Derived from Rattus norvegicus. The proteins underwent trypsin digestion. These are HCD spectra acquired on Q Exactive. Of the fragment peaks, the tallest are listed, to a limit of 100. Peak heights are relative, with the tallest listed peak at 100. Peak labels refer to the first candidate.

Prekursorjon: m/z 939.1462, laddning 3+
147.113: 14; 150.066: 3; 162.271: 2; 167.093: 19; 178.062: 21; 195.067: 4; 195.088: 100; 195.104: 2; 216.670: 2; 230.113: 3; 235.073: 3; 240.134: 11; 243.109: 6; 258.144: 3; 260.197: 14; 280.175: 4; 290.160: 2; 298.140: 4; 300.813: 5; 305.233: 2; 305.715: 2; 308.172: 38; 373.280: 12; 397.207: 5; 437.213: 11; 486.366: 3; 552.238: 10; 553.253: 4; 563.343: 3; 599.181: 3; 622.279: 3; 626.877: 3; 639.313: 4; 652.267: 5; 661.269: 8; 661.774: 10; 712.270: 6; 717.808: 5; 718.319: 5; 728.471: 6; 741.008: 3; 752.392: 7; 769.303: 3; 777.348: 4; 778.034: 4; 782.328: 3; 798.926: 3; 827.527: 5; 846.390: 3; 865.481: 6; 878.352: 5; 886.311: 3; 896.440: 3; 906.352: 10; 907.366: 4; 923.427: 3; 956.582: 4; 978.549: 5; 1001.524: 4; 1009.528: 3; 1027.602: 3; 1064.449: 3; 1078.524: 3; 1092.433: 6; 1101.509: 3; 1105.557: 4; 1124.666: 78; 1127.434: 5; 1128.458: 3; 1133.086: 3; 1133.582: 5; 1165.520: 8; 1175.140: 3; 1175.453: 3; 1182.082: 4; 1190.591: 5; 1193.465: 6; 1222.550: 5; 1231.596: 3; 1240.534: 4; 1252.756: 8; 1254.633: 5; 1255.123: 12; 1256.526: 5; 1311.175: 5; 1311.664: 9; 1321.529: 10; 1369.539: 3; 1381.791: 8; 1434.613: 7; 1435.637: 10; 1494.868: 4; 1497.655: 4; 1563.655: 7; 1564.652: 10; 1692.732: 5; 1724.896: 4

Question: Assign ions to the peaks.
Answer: y1 = 147.113; y2 = 260.197; y3 = 373.280; y4 = 486.366; y6 = 728.471; y7 = 827.527; y8 = 956.582; y9 = 1027.602; y10 = 1124.666; y11 = 1252.756; y11 2+ = 626.877; y12 = 1381.791; y13 = 1494.868; y21 2+ = 1254.633; y22 2+ = 1311.175; b2 = 195.088; b3 = 308.172; b4 = 437.213; b5 = 552.238; b6 = 712.270; b7 = 769.303; b8 = 906.352; b9 = 1092.433; b10 = 1193.465; b11 = 1321.529; b11 2+ = 661.269; b12 = 1434.613; b12 2+ = 717.808; b13 = 1563.655; b13 2+ = 782.328; b14 2+ = 846.390; b19 2+ = 1101.509; b20 2+ = 1165.520; b3-H2O = 290.160; b10-H2O = 1175.453; b11-H2O 2+ = 652.267; a2 = 167.093; a3 = 280.175; a8 = 878.352; int TQ = 230.113; int EK-H2O = 240.134; int NQ = 243.109; int EK = 258.144; int PAE = 298.140; int PAEV = 397.207; int HWTQ = 553.253; b11 2+ isotope = 661.774; b13 isotope = 1564.652

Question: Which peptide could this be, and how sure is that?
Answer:
  GHIEDC[+57.0215]GHWTQIEKPAEVNQILIK (0.99)

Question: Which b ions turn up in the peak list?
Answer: b2, b3, b4, b5, b6, b7, b8, b9, b10, b11, b12, b13, b14, b19 and b20.